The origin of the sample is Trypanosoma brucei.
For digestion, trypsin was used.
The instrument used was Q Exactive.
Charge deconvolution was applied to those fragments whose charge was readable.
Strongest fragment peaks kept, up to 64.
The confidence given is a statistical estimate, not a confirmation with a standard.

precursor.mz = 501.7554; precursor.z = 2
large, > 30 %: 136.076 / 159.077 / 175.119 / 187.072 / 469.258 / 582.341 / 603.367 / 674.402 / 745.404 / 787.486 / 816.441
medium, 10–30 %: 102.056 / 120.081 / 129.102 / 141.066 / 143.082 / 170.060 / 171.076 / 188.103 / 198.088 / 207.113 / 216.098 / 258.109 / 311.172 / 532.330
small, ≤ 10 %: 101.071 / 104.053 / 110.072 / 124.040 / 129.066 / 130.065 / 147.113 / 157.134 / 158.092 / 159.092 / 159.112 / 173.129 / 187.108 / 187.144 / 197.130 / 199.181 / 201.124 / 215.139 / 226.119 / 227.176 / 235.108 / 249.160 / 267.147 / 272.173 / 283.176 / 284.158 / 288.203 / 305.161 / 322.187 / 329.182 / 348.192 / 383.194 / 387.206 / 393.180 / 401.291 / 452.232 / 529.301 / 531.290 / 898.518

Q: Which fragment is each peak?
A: 102.06 -> imm(E), 120.08 -> imm(F), 136.08 -> imm(Y), 158.09 -> y1-NH3, 159.08 -> a2, 175.12 -> y1, 187.07 -> b2, 207.11 -> internal AY-CO, 235.11 -> internal AY, 258.11 -> b3, 305.16 -> y2-NH3, 322.19 -> y2, 348.19 -> internal AYI, 452.23 -> y3-NH3, 469.26 -> y3, 582.34 -> y4, 745.40 -> y5, 816.44 -> y6

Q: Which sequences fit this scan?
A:
1. GEAYIFFR: 99%